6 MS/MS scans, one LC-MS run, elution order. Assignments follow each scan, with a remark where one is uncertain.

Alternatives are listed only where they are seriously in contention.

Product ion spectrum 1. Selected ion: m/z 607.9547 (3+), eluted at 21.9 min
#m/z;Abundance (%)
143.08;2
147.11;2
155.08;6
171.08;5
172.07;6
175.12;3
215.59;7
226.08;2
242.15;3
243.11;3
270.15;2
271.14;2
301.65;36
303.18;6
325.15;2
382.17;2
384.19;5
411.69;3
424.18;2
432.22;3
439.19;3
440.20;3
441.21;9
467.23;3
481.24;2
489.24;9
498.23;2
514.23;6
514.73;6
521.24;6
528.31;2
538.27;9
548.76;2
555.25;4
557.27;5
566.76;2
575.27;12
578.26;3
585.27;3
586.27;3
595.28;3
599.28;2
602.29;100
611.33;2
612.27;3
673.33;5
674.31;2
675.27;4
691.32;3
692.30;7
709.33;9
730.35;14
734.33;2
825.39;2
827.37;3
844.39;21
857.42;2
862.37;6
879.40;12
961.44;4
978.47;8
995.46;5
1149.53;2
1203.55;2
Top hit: GPP(ox)GNVGNP(ox)GVNGAP(ox)GEAGR
Est. probability: 65%
Could also be: something else (confidence 35%)
Peak assignments: 175.12 y(1), 303.18 y(3), 432.22 y(4), 489.24 y(5), 602.29 y(6), 301.65 y(6)++, 673.33 y(7), 730.35 y(8), 844.39 y(9), 557.27 y(12)++, 155.08 b(2), 325.15 b(4), 439.19 b(5), 538.27 b(6), 595.28 b(7), 709.33 b(8), 879.40 b(10), 978.47 b(11), 1149.53 b(13), 548.76 y(12)-NH3++, 825.39 y(18)-H2O++, 521.24 b(6)-NH3, 578.26 b(7)-NH3, 691.32 b(8)-H2O, 692.30 b(8)-NH3, 862.37 b(10)-NH3, 961.44 b(11)-NH3, 1203.55 b(14)-NH3, 143.08 int(P(ox)G-CO), 171.08 int(P(ox)G), 172.07 int(GN), 243.11 int(NGA), 270.15 int(P(ox)GV), 271.14 int(GNV), 382.17 int(PP(ox)GN), 384.19 int(P(ox)GNV), 441.21 int(P(ox)GNVG), 481.24 int(PP(ox)GNV), 555.25 int(P(ox)GNVGN)

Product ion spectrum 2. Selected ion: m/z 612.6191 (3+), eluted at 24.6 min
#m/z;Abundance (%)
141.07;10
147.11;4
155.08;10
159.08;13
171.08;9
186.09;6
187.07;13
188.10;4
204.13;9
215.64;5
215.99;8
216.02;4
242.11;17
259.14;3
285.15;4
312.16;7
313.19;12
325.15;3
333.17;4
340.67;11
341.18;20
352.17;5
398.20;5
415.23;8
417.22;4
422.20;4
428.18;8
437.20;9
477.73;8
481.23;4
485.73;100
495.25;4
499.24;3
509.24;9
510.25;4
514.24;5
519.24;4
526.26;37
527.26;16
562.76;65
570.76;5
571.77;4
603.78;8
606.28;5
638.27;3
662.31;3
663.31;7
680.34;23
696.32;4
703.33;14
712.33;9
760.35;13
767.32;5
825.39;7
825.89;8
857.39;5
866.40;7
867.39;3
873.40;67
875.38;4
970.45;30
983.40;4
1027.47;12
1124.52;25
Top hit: GEP(ox)GAVGQPGPP(ox)GPSGEEGK
Est. probability: 70%
Could also be: something else (confidence 30%)
Peak assignments: 147.11 y(1), 204.13 y(2), 333.17 y(3), 519.24 y(5), 606.28 y(6), 703.33 y(7), 352.17 y(7)++, 760.35 y(8), 873.40 y(9), 437.20 y(9)++, 970.45 y(10), 485.73 y(10)++, 1027.47 y(11), 514.24 y(11)++, 1124.52 y(12), 562.76 y(12)++, 825.39 y(18)++, 187.07 b(2), 428.18 b(5), 712.33 b(8), 866.40 b(10), 509.24 b(6)-H2O, 159.08 a(2), 155.08 int(PG), 171.08 int(P(ox)G), 186.09 int(GQ), 242.11 int(P(ox)GA), 341.18 int(P(ox)GAV), 398.20 int(P(ox)GAVG), 526.26 int(P(ox)GAVGQ), 825.89 y(18)++ M+1

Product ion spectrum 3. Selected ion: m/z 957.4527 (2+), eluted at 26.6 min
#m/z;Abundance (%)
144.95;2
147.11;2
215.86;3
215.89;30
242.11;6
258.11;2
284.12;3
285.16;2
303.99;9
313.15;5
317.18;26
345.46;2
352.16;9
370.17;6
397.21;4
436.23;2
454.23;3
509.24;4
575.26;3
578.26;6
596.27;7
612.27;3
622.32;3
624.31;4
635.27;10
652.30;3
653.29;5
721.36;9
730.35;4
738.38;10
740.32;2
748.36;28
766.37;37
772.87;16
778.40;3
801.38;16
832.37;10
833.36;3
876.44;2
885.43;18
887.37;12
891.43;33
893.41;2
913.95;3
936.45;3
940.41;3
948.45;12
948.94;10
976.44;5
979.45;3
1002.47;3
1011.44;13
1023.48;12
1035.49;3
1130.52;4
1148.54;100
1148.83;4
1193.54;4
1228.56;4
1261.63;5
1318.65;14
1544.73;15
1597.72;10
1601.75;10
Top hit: SGPAGPEGLP(ox)GSP(ox)GPP(ox)GHP(ox)GK
Est. probability: 75%
Could also be: something else (confidence 25%)
Peak assignments: 147.11 y(1), 317.18 y(3), 454.23 y(4), 624.31 y(6), 721.36 y(7), 778.40 y(8), 891.43 y(9), 1035.49 y(11), 1148.54 y(12), 1261.63 y(13), 1318.65 y(14), 1544.73 y(16), 772.87 y(16)++, 1601.75 y(17), 801.38 y(17)++, 885.43 y(19)++, 913.95 y(20)++, 242.11 b(3), 313.15 b(4), 370.17 b(5), 596.27 b(7), 653.29 b(8), 766.37 b(9), 936.45 b(11), 1023.48 b(12), 1193.54 b(14), 1597.72 b(18), 436.23 y(4)-H2O, 509.24 y(11)-H2O++, 1130.52 y(12)-H2O, 876.44 y(19)-H2O++, 352.16 b(5)-H2O, 578.26 b(7)-H2O, 635.27 b(8)-H2O, 748.36 b(9)-H2O, 285.16 a(4), 738.38 a(9), 948.45 precursor-H2O++, 948.94 precursor-NH3++, 258.11 int(P(ox)GS), 284.12 int(GPE), 397.21 int(PEGL)

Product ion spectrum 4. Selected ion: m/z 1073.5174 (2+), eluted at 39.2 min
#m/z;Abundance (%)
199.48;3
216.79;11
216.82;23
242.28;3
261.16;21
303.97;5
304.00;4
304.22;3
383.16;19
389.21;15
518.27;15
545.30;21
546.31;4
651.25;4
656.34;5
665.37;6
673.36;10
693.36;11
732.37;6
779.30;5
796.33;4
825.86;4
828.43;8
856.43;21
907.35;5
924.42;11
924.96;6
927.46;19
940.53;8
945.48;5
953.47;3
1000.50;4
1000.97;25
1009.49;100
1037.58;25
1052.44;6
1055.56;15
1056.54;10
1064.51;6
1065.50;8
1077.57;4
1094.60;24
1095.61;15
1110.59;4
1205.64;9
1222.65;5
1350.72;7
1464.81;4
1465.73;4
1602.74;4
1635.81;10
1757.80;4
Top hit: GAP(ox)GPDGNNGAQGPPGLQGVQGGK
Est. probability: 35%
Could also be: something else (confidence 65%)
Peak assignments: 261.16 y(3), 389.21 y(4), 545.30 y(6), 673.36 y(7), 940.53 y(10), 1037.58 y(11), 1094.60 y(12), 1222.65 y(13), 1350.72 y(15), 1635.81 y(18), 1009.49 y(22)++, 796.33 b(9), 1052.44 b(12), 1757.80 b(20), 656.34 y(7)-NH3, 1077.57 y(12)-NH3, 1205.64 y(13)-NH3, 1000.50 y(22)-H2O++, 1000.97 y(22)-NH3++, 779.30 b(9)-NH3, 907.35 b(11)-NH3, 1064.51 precursor-H2O++, 383.16 int(P(ox)GPD)

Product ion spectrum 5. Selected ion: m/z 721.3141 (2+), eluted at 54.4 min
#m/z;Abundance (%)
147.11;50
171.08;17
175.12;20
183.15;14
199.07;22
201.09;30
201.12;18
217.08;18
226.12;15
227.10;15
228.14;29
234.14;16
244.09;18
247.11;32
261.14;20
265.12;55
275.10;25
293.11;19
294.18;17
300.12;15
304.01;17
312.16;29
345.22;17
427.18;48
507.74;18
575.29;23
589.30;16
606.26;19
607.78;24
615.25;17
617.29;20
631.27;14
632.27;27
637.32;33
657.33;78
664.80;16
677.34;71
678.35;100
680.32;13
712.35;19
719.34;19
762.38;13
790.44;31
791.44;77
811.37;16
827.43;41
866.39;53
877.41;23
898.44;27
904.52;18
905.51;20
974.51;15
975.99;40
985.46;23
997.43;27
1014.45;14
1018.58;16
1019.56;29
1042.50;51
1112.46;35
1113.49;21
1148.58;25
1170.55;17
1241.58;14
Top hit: ESIDMGMN(deam)SSKIE
Est. probability: 30%
Could also be: something else (confidence 70%)
Peak assignments: 261.14 y(2), 866.39 y(8), 997.43 y(9), 1112.46 y(10), 217.08 b(2), 199.07 b(2)-H2O, 312.16 b(3)-H2O, 427.18 b(4)-H2O, 615.25 b(6)-H2O

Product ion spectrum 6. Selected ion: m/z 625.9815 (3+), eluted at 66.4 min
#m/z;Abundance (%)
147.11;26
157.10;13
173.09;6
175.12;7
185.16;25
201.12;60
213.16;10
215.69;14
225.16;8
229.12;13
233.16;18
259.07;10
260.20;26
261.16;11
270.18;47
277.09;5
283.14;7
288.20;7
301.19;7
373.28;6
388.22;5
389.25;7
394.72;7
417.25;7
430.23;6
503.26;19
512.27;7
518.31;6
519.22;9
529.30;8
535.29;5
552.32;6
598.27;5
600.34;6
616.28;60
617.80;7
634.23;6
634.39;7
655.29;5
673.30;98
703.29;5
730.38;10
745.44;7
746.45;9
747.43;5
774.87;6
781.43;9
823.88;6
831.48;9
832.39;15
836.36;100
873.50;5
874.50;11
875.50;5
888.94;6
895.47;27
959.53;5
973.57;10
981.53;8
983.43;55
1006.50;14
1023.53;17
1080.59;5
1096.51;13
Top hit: VLDSFSNGMK(cam)HLDDLK
Est. probability: 30%
Could also be: VLDSFSNGMKH(cam)LDDLK (confidence 5%); something else (confidence 65%)
Peak assignments (first sequence): 147.11 y(1), 260.20 y(2), 774.87 y(13)++, 832.39 y(14)++, 888.94 y(15)++, 213.16 b(2), 823.88 y(14)-NH3++, 185.16 a(2)

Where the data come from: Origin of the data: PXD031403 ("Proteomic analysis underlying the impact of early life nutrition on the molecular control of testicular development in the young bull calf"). Organism(s): Bos taurus. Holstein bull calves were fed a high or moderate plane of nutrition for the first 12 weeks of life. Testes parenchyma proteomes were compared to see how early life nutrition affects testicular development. Sample conditions: material: testes parenchyma. For digestion, trypsin was used. How were the spectra acquired? On Q Exactive, using HCD.